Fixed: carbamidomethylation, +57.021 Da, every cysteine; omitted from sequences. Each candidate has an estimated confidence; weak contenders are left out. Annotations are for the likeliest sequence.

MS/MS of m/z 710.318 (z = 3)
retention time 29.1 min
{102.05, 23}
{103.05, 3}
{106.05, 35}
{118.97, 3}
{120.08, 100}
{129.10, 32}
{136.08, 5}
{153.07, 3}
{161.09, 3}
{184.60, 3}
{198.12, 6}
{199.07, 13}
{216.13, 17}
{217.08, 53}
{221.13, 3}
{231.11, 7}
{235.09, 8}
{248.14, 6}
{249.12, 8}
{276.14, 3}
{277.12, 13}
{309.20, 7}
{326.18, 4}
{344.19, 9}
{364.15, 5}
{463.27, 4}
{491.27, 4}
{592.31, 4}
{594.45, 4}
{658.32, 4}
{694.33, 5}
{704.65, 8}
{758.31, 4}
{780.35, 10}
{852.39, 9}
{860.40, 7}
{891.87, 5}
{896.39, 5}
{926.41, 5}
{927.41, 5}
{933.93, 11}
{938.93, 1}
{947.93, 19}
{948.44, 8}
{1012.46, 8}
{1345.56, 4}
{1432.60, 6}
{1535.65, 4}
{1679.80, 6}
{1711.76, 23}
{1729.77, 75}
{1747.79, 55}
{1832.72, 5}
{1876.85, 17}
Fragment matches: y1 106.05; y2 235.09; b2 216.13; b3 344.19; b4 491.27; b5 592.31; b12++ 694.33; b14++ 780.35; b16 1747.79; b17++ 947.93; b18++ 1012.46; y2-H2O 217.08; y3-H2O 364.15; y12-H2O 1345.56; y13-H2O 1432.60; b2-H2O 198.12; b3-H2O 326.18; b16-H2O 1729.77; b17-H2O 1876.85; b17-H2O++ 938.93; a4 463.27; precursor-NH3+++ 704.65; int. FT-CO 221.13; int. FT-H2O 231.11; int. QF-CO 248.14; int. FT 249.12; int. QF 276.14; int. FE 277.12; F immonium 120.08; Y immonium 136.08
Ranked matches: {"SKQFTSSTSYNRGDSTFES": "99%"}
Modifications: none | Chemical formula: C89H133N25O36 | Backbone bonds with an ion: 9 of 18 | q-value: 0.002 | From protein: Fibrinogen alpha chain (FGA, P02671) | Position in protein: 580-598 | Species: Homo sapiens | Order not fixed by the main ion series: S1-K2, S6-R12, G13-D14, S15-T16

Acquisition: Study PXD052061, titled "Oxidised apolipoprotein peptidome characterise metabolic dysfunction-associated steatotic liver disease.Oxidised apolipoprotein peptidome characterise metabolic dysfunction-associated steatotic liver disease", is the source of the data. Taxon: Homo sapiens. Conditions of this sample: material: serum. Protease: none. Analysis was carried out on Q Exactive.